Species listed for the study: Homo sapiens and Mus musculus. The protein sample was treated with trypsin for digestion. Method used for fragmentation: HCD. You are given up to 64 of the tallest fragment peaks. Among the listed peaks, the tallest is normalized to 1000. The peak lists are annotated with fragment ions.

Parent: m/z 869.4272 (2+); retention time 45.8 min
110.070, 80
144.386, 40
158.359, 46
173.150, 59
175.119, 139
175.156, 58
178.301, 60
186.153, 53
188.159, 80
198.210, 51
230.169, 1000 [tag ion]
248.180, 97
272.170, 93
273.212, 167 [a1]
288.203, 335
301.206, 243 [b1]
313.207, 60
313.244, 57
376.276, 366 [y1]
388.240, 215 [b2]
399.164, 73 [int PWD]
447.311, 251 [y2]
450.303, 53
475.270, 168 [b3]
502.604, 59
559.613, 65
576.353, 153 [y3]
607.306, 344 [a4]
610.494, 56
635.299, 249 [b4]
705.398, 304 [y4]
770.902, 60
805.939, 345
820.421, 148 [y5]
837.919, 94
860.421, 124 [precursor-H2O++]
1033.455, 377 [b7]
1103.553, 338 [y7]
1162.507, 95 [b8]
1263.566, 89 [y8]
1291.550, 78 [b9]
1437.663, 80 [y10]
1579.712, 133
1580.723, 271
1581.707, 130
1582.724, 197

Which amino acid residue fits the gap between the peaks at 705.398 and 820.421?
For a gap of 115.023, the match is aspartate (D), with residue mass 115.027.

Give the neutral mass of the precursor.
(m/z − 1.00728) × 2 = 1736.840 Da.

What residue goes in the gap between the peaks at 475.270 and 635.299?
The residue matching the gap of 160.029 is cysteine (C) with carbamidomethylation, residue mass 160.031.

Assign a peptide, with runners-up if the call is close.
(+229.16)-ASSC(+57.02)PWDEEAK(+229.16)
Estimated confidence: 99%